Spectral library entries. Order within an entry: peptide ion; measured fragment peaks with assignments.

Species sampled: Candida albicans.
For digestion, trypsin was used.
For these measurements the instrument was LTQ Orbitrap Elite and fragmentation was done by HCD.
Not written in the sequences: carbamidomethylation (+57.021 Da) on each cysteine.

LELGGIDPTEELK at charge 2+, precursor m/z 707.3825
101.072 ... 9; 102.056 ... 11 <imm(E)>; 104.054 ... 7; 110.072 ... 6; 115.087 ... 5; 120.082 ... 56; 129.103 ... 17 <y1-H2O>; 130.087 ... 9 <y1-NH3>
133.062 ... 6; 136.077 ... 23; 143.119 ... 16; 147.114 ... 22 <y1>; 148.076 ... 11; 157.135 ... 8; 159.092 ... 9; 169.134 ... 5
171.114 ... 15; 173.130 ... 10; 175.120 ... 5; 185.130 ... 13; 195.114 ... 4; 197.130 ... 14; 201.125 ... 15; 204.100 ... 8
212.104 ... 5; 213.125 ... 30; 215.140 ... 95 <a2>; 217.135 ... 31; 223.109 ... 4; 225.124 ... 4 <b2-H2O>; 228.136 ... 15 <internal-LGG>; 233.166 ... 17
241.120 ... 17; 243.135 ... 100 <b2>; 244.167 ... 7; 245.130 ... 65; 258.146 ... 6; 260.198 ... 8 <y2>; 261.161 ... 19; 300.157 ... 5 <internal-ELG>
311.173 ... 4; 313.225 ... 12; 317.184 ... 5; 332.198 ... 5; 339.170 ... 4; 341.220 ... 13 <internal-LGGI>; 343.164 ... 7 <internal-GGID>; 344.200 ... 4
356.219 ... 4 <b3>; 358.215 ... 25; 371.230 ... 5 <y3-H2O>; 389.242 ... 6 <y3>; 392.199 ... 62; 429.253 ... 19; 449.221 ... 4; 456.250 ... 6
457.197 ... 16 <internal-PTEE>; 463.233 ... 4; 477.289 ... 26; 496.742 ... 4; 505.285 ... 22; 514.304 ... 11; 518.284 ... 5 <y4>; 519.215 ... 6
548.325 ... 9; 553.282 ... 5; 561.307 ... 10; 570.285 ... 7 <internal-PTEEL>; 572.221 ... 6; 576.325 ... 8; 637.302 ... 11; 638.337 ... 8
685.310 ... 5; 691.352 ... 4; 694.879 ... 4; 698.376 ... 6 <b7>; 716.386 ... 79 <y6>; 734.385 ... 5; 750.384 ... 8; 756.877 ... 16
765.365 ... 4; 799.351 ... 6; 831.416 ... 29 <y7>; 849.443 ... 7; 897.455 ... 5; 912.431 ... 5; 944.504 ... 6 <y8>; 960.479 ... 4
963.504 ... 6; 977.500 ... 4; 1001.519 ... 16 <y9>; 1003.547 ... 6; 1012.478 ... 7; 1027.552 ... 5; 1028.017 ... 5; 1058.543 ... 45 <y10>
1171.629 ... 24 <y11>; 1175.537 ... 5; 1277.696 ... 6; 1278.679 ... 4
Confidence: almost certain